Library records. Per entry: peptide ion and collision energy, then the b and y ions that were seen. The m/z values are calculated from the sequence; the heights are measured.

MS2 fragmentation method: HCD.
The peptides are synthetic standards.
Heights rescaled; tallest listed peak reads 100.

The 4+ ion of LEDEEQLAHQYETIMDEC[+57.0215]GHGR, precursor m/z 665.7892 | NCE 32
175.119	13	y1
232.140	16	y2
243.134	55	b2
358.161	21	b3
369.199	3	y3
415.664	4	y7²⁺
426.221	23	y4
481.184	35	y8²⁺
537.726	6	y9²⁺
586.251	35	y5
588.250	5	y10²⁺
597.275	3	b10²⁺
715.294	35	y6
725.318	5	y18³⁺
806.674	12	y20³⁺
830.321	75	y7
866.862	13	y14²⁺
902.380	11	y15²⁺
958.923	10	y16²⁺
961.361	100	y8
1074.446	18	y9
1175.493	16	y10
1243.515	5	b21²⁺
1467.599	5	y12

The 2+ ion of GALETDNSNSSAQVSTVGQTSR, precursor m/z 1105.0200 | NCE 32
175.119	10	y1
242.150	16	b3
262.151	11	y2
363.199	23	y3
371.193	9	b4
472.240	4	b5
491.257	10	y4
548.279	93	y5
587.267	4	b6
647.347	24	y6
748.395	26	y7
788.342	3	b8
835.427	100	y8
934.495	43	y9
989.417	4	b10
1062.554	32	y10
1133.591	28	y11
1147.486	4	b12
1220.623	27	y12
1307.655	28	y13
1421.698	20	y14
1508.730	17	y15
1622.773	11	y16
1737.800	9	y17
1838.848	6	y18

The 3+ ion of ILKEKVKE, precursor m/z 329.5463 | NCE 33
148.060	54	y1
276.155	100	y2
375.224	34	y3
380.732	41	y6²⁺
437.274	17	y7²⁺
503.319	46	y4
632.361	69	y5
760.456	29	y6

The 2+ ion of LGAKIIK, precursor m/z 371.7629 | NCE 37
147.113	29	y1
171.113	14	b2
242.150	3	b3
260.197	19	y2
286.710	2	y5²⁺
315.221	4	y6²⁺
370.245	100	b4
373.281	14	y3
483.329	24	b5
501.376	6	y4
572.413	3	y5
629.434	17	y6

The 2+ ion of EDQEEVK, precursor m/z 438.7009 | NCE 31
147.113	100	y1
246.181	84	y2
375.224	33	y3
504.266	45	y4
632.325	25	y5
747.352	14	y6

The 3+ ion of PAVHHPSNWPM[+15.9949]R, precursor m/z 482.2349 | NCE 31
169.097	59	b2
175.119	31	y1
268.166	15	b3
271.645	24	b5²⁺
322.154	3	y2
363.688	14	b7²⁺
405.224	66	b4
419.207	80	y3
420.709	27	b8²⁺
452.211	47	y7²⁺
513.749	7	b9²⁺
520.740	27	y8²⁺
542.283	81	b5
589.270	22	y9²⁺
605.286	22	y4
638.804	15	y10²⁺
674.322	44	y11²⁺
719.329	22	y5
726.368	2	b7
806.361	39	y6
840.411	75	b8
903.414	100	y7
1026.490	5	b9
1040.473	14	y8

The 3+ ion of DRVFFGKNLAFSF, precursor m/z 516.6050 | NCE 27
166.086	100	y1
253.118	67	y2
272.135	5	b2
371.204	8	b3
400.187	5	y3
482.754	4	b8²⁺
518.272	28	b4
539.296	12	b9²⁺
574.814	24	b10²⁺
648.348	36	b11²⁺
665.341	27	b5
691.864	16	b12²⁺
722.362	8	b6
850.457	5	b7
883.467	1	y8
964.500	1	b8

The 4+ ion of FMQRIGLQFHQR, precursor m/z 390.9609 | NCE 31
175.119	52	y1
220.622	37	y3²⁺
279.116	3	b2
282.142	3	b4²⁺
294.156	17	y4²⁺
303.178	49	y2
358.185	6	y5²⁺
385.556	5	y9³⁺
414.727	7	y6²⁺
428.242	41	y10³⁺
440.236	89	y3
443.238	9	y7²⁺
471.923	56	y11³⁺
499.780	5	y8²⁺
577.831	16	y9²⁺
587.305	100	y4
641.860	41	y10²⁺
715.363	25	y5
885.469	6	y7
974.524	8	b8
998.553	3	y8